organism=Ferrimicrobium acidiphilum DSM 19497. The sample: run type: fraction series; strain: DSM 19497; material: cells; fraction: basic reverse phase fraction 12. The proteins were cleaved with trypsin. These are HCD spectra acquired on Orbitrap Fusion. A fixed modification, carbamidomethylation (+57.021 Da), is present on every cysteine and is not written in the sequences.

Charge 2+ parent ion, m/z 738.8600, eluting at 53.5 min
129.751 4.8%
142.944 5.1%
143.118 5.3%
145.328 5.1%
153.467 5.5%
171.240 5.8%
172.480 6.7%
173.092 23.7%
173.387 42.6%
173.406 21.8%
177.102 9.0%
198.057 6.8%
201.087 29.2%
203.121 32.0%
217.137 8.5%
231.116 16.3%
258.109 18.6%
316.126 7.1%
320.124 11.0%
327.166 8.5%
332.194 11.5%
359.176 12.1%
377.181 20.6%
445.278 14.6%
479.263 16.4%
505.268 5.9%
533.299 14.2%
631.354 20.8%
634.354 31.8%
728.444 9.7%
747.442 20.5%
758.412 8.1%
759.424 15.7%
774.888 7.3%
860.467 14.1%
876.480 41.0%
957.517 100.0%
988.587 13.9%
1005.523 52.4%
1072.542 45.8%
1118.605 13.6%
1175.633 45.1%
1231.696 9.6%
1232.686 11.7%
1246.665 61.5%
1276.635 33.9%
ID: AEGFDPTQWLNAK, very strong, 99%
PTMs: none
Chemical formula: C67H97N17O21
Error: +0.6 ppm
Observed mass: 1475.705 Da
Residues the ladder does not order: A1-E2, N11-K13
Peak labels:
  173.09 a2+
  201.09 b2+
  258.11 b3+
  320.12 internal-GFD
  327.17 internal-PTQ
  332.19 y3+
  445.28 y4+
  479.26 y8++
  631.35 y5+
  759.42 y6+
  860.47 y7+
  957.52 y8+
  1072.54 y9+
  1276.64 y11+
Apparently also in the isolation window: MVAGLEEITSGTLR, charge 2, m/z 738.89; its peaks: b2+ 231.12, b4+ 359.18, y6+ 634.35, y7+ 747.44, y8+ 876.48, y9+ 1005.52, y10+ 1118.61, y11+ 1175.63, y12+ 1246.67